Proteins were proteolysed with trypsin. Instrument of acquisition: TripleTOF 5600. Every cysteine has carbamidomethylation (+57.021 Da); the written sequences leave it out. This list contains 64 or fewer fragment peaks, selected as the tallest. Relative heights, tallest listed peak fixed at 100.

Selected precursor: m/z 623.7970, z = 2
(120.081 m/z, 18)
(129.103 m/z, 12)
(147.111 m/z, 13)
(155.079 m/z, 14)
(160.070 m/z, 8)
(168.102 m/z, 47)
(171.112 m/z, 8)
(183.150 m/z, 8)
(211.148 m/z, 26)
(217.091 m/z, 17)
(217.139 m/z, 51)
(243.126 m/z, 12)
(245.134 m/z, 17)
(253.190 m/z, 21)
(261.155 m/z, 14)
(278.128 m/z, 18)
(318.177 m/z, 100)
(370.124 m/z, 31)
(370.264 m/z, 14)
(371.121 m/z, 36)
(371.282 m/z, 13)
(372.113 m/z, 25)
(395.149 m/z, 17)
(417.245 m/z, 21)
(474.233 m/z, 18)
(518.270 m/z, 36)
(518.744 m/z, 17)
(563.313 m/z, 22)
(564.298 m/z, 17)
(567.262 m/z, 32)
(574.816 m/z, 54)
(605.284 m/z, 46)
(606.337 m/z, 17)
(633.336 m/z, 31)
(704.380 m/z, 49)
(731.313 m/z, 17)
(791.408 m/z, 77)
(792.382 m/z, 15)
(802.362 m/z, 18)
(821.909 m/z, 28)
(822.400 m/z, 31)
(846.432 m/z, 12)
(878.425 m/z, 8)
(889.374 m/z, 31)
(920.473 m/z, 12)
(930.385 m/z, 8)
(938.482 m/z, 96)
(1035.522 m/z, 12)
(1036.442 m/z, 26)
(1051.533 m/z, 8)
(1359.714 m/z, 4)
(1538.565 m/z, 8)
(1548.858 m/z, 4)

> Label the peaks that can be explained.
147.111 is y1; 261.155 is y3; 318.177 is y4; 417.245 is y5; 731.313 is y7; 802.362 is y8; 889.374 is y9; 1036.442 is y10; 567.262 is y11²⁺; 211.148 is b2; 129.103 is y1-H2O; 633.336 is y7-H3PO4; 704.380 is y8-H3PO4; 791.408 is y9-H3PO4; 938.482 is y10-H3PO4; 1035.522 is y11-H3PO4; 518.270 is y11-H3PO4²⁺; 183.150 is a2; 574.816 is prec-H3PO4²⁺; 120.081 is imm. F

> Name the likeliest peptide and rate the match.
1. LPFSAS(+79.97)FVGGGK, probability 99%

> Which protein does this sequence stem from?
Protein S40-7 (S40-7, Q9LKA1), residues 142 to 153; it is shared, with other genes numbering 1.

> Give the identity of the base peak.
m/z 318.177 is y4: the last 4 residues (GGGK), charge 1+.

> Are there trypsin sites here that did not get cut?
The peptide contains none.

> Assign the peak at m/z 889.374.
m/z 889.374 represents y9, namely the last 9 residues (SASFVGGGK), charge 1+.